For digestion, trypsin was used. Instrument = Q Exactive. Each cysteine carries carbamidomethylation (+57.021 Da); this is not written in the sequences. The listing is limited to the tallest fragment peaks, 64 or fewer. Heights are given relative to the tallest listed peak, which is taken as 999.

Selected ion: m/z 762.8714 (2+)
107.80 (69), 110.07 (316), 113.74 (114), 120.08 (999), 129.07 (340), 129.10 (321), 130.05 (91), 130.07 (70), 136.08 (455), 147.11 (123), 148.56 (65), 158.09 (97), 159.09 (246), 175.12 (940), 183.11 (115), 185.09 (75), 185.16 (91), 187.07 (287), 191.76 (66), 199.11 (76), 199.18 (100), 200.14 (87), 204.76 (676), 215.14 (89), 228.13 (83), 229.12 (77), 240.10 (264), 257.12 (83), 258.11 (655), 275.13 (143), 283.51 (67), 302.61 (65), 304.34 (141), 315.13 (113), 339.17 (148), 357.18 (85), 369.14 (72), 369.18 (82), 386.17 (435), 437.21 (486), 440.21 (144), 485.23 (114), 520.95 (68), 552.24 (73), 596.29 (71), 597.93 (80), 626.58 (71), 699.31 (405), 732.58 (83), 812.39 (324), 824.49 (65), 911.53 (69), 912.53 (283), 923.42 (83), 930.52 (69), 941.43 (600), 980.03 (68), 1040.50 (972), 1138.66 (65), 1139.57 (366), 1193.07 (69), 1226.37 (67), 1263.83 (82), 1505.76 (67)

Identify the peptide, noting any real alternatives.
AGEQVVEIFDFDR
Confidence: 99%

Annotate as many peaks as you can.
immonium F 120.08, y8 1040.50, y1 175.12, b3 258.11, y7 941.43, y3 437.21, b4 386.17, y5 699.31, y9 1139.57, b2 129.07, y6 812.39, int(GE) 187.07, b3-H2O 240.10, int(EQV-H2O) 339.17, b5 485.23, int(GEQ) 315.13, y1-NH3 158.09, int(QV-CO) 200.14, int(EQV) 357.18, int(QV) 228.13, y7-H2O 923.42, int(VE) 229.12, y4 552.24, b4-NH3 369.14

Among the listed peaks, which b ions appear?
b2, b3, b4 and b5.

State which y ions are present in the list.
y1, y3, y4, y5, y6, y7, y8 and y9.